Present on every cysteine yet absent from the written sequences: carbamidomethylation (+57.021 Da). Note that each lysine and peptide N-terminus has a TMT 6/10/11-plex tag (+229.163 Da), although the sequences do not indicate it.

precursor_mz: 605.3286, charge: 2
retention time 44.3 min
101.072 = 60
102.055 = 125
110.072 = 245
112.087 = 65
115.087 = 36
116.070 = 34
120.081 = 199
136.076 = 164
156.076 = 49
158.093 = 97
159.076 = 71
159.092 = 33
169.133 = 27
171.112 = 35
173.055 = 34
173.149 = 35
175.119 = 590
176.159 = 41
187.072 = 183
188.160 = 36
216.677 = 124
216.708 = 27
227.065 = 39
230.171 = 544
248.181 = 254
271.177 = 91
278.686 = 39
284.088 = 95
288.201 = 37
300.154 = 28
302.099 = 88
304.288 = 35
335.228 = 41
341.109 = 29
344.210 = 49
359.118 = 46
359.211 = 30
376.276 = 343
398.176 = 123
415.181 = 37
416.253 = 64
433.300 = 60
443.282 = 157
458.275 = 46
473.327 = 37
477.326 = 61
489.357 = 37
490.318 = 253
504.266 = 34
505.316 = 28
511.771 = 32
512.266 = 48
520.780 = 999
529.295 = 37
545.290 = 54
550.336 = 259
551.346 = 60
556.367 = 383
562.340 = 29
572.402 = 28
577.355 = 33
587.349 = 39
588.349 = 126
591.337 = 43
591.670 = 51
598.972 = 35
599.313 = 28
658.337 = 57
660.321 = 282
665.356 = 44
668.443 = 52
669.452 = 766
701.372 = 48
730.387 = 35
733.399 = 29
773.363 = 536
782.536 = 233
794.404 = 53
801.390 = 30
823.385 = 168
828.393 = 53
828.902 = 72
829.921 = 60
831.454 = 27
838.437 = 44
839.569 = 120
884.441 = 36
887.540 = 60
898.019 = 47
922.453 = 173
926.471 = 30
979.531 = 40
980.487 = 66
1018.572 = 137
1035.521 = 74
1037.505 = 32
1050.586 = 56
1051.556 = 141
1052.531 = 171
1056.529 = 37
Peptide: WEDYVLR (very high)
PTMs: only the fixed ones
Precursor mass error: +2.8 ppm
Matched intensity: 26%
Source protein: E3 ubiquitin-protein ligase MARCHF5 (Marchf5, B0BNF6)
Protein positions: 161-167
Observed mass: 1208.643 Da
Order taken from the database: none
Peak identities: imm. E 102.055; imm. R-NH3 112.087; imm. Y 136.076; y1-NH3 158.093; imm. W 159.092; y1 175.119; cleaved tag 230.171; y2-NH3 271.177; y2 288.201; b1 416.253; b2 545.290; y4 550.336; b3 660.321; y5 665.356; y6 794.404; b4 823.385; b5 922.453; b6 1035.521

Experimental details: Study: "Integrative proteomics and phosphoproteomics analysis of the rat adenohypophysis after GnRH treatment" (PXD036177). Sample species: Rattus norvegicus. The sample: material: adenohypophysis; multiplexed conditions: negative control and GnRH (gonadorelin) treated. Digestion: trypsin. How were the spectra acquired? On Q Exactive HF, using HCD.